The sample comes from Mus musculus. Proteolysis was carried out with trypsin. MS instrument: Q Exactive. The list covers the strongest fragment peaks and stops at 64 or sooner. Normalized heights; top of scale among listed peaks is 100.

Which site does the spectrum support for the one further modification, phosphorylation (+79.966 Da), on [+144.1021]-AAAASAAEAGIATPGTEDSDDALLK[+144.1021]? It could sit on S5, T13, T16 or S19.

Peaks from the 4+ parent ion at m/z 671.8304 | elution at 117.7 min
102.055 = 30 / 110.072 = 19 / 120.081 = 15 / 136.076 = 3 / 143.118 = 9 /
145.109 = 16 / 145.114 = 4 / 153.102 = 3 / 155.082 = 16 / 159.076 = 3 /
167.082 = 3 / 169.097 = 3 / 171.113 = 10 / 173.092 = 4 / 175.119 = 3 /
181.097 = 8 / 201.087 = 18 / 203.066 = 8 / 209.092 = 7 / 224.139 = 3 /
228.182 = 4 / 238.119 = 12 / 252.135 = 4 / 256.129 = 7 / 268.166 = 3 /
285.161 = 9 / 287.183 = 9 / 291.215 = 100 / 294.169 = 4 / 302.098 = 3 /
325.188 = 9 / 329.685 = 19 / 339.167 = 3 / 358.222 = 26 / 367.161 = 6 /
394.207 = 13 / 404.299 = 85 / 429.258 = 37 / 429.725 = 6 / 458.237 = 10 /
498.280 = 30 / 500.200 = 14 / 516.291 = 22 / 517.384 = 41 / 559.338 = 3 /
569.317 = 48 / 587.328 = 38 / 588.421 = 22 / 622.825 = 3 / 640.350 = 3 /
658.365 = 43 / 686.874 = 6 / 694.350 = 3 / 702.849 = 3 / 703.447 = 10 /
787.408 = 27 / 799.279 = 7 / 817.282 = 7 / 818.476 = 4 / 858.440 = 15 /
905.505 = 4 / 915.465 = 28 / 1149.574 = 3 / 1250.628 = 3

The modification must be on T13, not on T16, to fit y12(2+) at 702.849 and y10 at 1250.628. y12(2+) at 702.849, y7 at 905.505 and y9 at 1149.574 will fit T13 but will not fit S19. There is a fit between b6 at 587.328, b7 at 658.365 and b10 at 915.465 and T13, and none between b6 at 587.328, b7 at 658.365 and b10 at 915.465 and S5. It is on T13, making the peptide [+144.1021]-AAAASAAEAGIAT[+79.9663]PGTEDSDDALLK[+144.1021].

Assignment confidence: 95%
Interpreted peaks: 291.215 y1 | 404.299 y2 | 517.384 y3 | 588.421 y4 | 703.447 y5 | 818.476 y6 | 905.505 y7 | 1149.574 y9 | 1250.628 y10 | 702.849 y12(2+) | 287.183 b2 | 358.222 b3 | 429.258 b4 | 516.291 b5 | 587.328 b6 | 658.365 b7 | 787.408 b8 | 858.440 b9 | 915.465 b10 | 498.280 b5-18 | 569.317 b6-18 | 640.350 b7-18 | 143.118 int(GI-28) | 155.082 int(PG) | 159.076 int(AS) | 171.113 int(GI) | 173.092 int(AE-28) | 201.087 int(AE) | 203.066 int(DS) | 238.119 int(PGT-18) | 256.129 int(PGT) | 302.098 int(DDA) | 500.200 int(PGTED) | 102.055 immonium E | 145.109 intact tag